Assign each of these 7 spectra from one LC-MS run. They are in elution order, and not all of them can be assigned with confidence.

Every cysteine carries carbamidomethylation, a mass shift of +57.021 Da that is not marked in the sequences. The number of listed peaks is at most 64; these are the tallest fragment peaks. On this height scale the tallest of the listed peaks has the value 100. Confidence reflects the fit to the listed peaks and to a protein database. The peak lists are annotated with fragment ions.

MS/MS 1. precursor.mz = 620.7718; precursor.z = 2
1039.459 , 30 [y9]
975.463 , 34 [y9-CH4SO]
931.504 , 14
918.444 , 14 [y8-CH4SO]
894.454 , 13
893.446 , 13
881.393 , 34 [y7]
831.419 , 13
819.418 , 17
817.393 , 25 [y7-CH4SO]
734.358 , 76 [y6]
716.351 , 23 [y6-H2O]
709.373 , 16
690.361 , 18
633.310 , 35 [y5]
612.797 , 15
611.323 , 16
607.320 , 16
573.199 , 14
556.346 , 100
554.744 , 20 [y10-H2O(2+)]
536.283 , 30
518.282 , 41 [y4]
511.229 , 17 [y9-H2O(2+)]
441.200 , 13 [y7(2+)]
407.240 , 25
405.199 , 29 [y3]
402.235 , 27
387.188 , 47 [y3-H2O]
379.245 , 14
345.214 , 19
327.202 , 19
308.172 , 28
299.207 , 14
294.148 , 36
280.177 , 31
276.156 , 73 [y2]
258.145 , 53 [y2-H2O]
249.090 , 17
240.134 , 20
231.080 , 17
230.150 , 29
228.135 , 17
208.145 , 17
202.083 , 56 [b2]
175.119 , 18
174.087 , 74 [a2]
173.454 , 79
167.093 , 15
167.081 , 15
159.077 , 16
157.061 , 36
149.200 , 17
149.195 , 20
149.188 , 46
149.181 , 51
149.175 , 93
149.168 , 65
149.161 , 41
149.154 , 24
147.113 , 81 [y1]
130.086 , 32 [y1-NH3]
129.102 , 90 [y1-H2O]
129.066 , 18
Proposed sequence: NSGTM(+15.99)TDIEEK
Certainty: 0.99
Error: +0.1 ppm; Cleavages seen: 8 of 10; Measured neutral mass: 1239.529 Da

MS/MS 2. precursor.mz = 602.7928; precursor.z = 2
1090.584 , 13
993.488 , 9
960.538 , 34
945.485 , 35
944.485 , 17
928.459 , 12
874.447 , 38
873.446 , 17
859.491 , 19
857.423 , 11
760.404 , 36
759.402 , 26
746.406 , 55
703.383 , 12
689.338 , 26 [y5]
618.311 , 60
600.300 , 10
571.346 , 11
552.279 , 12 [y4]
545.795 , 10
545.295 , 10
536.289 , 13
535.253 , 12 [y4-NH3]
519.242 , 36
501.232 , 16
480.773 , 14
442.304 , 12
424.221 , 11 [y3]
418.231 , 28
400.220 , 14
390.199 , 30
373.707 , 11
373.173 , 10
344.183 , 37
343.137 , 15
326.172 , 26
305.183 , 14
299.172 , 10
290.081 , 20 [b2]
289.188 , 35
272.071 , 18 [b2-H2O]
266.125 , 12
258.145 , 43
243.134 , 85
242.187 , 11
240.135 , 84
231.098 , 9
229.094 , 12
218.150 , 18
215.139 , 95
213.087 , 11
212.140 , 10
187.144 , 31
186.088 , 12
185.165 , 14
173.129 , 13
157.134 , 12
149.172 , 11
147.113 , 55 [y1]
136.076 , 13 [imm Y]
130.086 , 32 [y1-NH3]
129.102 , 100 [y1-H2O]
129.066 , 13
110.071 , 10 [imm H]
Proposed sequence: ECLIHQNYK
Certainty: 0.90
Error: +0.3 ppm; Cleavages seen: 5 of 8; Measured neutral mass: 1203.571 Da
Apparently also in the isolation window: IETLKVENEK (2+, m/z 601.84): b2 243.134, b3 344.183, y3 390.199, y4 519.242, y5 618.311, y6 746.406, y7 859.491, y8 960.538

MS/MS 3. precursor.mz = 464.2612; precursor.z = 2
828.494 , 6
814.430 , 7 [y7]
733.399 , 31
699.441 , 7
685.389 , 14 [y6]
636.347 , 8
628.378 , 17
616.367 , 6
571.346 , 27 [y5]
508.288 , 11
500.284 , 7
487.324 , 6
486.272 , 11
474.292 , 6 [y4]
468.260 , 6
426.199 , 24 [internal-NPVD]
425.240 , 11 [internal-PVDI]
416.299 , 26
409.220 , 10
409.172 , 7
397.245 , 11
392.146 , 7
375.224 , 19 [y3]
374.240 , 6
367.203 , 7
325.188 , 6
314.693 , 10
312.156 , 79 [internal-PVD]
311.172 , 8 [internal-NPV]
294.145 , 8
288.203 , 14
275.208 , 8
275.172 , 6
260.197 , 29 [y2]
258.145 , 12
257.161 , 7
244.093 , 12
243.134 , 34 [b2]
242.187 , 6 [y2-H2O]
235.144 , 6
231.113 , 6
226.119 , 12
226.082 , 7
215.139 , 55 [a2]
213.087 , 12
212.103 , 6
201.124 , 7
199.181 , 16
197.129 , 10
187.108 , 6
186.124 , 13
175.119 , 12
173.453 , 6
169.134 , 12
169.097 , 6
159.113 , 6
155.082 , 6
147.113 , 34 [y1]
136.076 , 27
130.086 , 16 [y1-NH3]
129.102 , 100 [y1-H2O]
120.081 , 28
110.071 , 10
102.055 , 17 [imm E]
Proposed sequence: IENPVDIK
Certainty: 0.99
Error: +0.6 ppm; Cleavages seen: 7 of 7; Measured neutral mass: 926.508 Da

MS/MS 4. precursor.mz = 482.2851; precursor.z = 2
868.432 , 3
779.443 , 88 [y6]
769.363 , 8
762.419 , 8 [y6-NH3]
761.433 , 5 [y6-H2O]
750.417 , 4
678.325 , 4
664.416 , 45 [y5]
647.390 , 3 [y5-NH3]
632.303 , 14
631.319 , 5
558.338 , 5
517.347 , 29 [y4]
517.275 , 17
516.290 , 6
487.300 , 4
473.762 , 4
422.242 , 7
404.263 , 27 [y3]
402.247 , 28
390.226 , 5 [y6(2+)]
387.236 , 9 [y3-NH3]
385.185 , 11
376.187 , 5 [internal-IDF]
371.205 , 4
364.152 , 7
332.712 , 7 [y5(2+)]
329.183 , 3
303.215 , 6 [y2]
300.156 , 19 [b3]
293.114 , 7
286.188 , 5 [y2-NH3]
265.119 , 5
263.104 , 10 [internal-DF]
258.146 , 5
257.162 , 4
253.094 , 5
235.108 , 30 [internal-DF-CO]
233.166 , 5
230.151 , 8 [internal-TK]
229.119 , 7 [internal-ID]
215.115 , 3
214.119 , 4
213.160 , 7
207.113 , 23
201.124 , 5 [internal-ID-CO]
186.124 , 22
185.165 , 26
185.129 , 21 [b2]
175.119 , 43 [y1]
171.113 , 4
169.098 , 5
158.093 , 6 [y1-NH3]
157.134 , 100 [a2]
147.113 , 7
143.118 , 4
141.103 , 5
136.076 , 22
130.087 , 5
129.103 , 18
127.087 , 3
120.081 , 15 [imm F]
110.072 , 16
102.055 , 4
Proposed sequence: AIDFITKR
Certainty: 0.99
Error: +0.8 ppm; Cleavages seen: 6 of 7; Measured neutral mass: 962.556 Da

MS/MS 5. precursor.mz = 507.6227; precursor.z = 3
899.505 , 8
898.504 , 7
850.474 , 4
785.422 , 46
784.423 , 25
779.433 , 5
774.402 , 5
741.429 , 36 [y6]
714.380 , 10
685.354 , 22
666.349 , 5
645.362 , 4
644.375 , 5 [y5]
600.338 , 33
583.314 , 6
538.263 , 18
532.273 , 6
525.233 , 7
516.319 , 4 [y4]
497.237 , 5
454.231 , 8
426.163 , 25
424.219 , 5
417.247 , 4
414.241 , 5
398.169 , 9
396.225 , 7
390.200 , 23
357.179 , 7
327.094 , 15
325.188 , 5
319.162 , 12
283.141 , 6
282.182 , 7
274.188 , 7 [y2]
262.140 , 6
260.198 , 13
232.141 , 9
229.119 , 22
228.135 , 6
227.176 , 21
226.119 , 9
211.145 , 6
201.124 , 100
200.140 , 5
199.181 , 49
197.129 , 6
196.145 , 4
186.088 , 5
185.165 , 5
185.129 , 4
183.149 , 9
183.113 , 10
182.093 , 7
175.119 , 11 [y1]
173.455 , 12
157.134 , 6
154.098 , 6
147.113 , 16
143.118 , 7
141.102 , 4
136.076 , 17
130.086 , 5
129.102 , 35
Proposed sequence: (-17.03)-QALENIKPQIEVR
Certainty: 0.65
Measured neutral mass: 1519.846 Da

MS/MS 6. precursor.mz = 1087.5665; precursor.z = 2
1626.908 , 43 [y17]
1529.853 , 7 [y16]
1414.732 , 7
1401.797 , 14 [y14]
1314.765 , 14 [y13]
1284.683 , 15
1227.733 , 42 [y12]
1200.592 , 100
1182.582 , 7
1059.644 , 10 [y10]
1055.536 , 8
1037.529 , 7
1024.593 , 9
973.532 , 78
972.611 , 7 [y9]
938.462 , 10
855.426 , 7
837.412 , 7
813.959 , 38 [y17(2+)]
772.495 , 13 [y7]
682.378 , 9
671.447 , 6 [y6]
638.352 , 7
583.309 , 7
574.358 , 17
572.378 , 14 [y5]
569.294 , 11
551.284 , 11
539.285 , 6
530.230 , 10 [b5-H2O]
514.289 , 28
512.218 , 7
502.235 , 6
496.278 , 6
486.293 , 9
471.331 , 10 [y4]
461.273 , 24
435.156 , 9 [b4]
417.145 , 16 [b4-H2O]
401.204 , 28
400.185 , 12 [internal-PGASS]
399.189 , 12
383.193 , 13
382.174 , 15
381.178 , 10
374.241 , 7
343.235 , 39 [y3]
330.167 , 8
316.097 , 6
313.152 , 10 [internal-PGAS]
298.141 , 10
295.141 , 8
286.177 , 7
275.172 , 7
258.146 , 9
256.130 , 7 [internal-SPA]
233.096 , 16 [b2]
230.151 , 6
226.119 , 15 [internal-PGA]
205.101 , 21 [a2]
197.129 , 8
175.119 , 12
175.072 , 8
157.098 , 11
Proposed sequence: TMDSIPGASSPASSITVTKPVK
Certainty: 0.90
Error: -5.3 ppm; Cleavages seen: 14 of 21; Measured neutral mass: 2173.118 Da

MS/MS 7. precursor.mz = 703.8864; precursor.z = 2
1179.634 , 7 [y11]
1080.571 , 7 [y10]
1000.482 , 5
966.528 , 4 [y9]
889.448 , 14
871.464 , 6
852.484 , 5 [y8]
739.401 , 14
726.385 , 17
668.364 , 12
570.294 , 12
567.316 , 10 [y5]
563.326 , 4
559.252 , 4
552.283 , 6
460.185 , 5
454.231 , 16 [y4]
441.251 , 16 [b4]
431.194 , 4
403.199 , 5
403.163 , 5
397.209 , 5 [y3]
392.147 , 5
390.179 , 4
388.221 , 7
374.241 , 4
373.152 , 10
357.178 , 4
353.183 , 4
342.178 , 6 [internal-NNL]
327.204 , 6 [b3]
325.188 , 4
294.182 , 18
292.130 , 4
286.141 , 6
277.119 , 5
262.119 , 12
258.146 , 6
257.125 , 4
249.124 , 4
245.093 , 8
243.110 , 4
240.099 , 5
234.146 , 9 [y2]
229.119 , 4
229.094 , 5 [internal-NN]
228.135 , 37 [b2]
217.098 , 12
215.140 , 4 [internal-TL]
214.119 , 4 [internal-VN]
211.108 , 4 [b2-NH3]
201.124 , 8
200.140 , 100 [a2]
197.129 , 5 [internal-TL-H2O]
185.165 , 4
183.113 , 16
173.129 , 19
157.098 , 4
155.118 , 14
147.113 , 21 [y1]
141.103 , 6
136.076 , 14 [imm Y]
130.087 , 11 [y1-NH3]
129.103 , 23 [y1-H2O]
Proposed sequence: NIVNNLATLGYSK
Certainty: 0.99
Error: +1.2 ppm; Cleavages seen: 9 of 12; Measured neutral mass: 1405.758 Da
Apparently also in the isolation window: FNQQYGVEFFK (2+, m/z 703.84): b2 262.119, y2 294.182, b3 390.179, y4 570.294, y6 726.385, y7 889.448

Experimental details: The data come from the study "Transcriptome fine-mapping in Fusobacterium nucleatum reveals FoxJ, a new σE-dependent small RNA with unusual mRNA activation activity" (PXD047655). Sample origin: Fusobacterium nucleatum subsp. nucleatum ATCC 23726. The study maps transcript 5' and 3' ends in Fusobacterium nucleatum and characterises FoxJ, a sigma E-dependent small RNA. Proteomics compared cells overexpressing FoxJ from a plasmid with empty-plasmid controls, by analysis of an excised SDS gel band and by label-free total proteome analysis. Recorded for this sample: strain: ATCC 23726; material: cells; genome: NZ_CP028109.1. Proteolytic enzyme: trypsin. Acquisition: HCD on Orbitrap Fusion.